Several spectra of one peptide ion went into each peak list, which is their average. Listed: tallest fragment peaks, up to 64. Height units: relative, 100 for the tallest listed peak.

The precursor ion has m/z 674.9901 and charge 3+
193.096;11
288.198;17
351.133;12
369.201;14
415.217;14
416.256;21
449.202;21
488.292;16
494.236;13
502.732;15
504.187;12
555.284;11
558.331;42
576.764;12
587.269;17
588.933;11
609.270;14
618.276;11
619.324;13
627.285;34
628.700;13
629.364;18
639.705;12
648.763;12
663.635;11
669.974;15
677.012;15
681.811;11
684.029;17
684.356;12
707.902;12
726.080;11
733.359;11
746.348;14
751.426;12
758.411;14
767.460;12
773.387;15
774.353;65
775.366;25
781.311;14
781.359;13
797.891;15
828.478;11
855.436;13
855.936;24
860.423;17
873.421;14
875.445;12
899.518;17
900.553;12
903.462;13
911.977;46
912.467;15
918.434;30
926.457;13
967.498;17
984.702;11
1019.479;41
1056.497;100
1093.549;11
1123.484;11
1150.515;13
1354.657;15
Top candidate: THAMSVFVMTC[Carbamidomethyl]EAAAQLR [0.99]
PTMs: carbamidomethylation on C11
Chemical formula: C85H139N25O26S3
Theoretical neutral mass: 2021.9485 Da
Share of listed intensity explained: 33%
Backbone bonds with an ion: 10 of 17
Source protein: Anaerobic nitrite reductase GLB1 (HB, Q9FY42)
Protein positions: 72-89
Taxon: Zea mays
Residues whose order the peaks leave open: T1-V6, L17-R18
Fragment ions: 288.198 y2, 416.256 y3, 558.331 y5, 629.364 y6, 758.411 y7, 918.434 y8, 1019.479 y9, 1150.515 y10, 627.285 b6, 774.353 b7, 873.421 b8, 502.732 b9 2+, 609.270 b6-H2O, 746.348 a7, 775.366 b7 isotope

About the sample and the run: Species: Zea mays. Ions fragmented via CID.